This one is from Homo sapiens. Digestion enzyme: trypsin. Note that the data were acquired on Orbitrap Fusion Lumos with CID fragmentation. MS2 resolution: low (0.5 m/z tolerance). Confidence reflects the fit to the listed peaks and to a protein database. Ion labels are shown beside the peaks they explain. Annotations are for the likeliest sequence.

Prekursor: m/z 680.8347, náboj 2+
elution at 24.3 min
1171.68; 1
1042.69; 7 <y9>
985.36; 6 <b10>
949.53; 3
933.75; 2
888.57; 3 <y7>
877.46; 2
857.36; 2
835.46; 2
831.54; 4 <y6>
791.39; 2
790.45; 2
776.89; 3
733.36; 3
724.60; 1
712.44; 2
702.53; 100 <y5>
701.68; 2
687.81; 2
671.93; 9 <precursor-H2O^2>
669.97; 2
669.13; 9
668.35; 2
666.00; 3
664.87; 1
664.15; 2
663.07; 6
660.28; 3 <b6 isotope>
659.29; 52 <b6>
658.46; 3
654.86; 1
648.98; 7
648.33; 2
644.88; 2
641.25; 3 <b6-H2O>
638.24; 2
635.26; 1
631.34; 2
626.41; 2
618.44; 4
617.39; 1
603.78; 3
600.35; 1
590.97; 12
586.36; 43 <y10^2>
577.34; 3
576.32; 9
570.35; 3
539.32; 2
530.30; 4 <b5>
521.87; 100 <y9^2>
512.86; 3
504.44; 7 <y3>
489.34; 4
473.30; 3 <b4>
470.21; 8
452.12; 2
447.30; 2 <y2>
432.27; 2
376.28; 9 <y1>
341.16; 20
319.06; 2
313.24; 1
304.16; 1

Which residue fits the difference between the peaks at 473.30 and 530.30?
A gap of 57.00 fits glycine (G), residue mass 57.02.

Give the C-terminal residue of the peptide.
The residue is lysine (K).

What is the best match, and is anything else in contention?
[+42.0106]-M[+15.9949]EPGGEPTGAK[+229.1629]
Chance of being right: 0.99

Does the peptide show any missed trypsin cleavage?
No.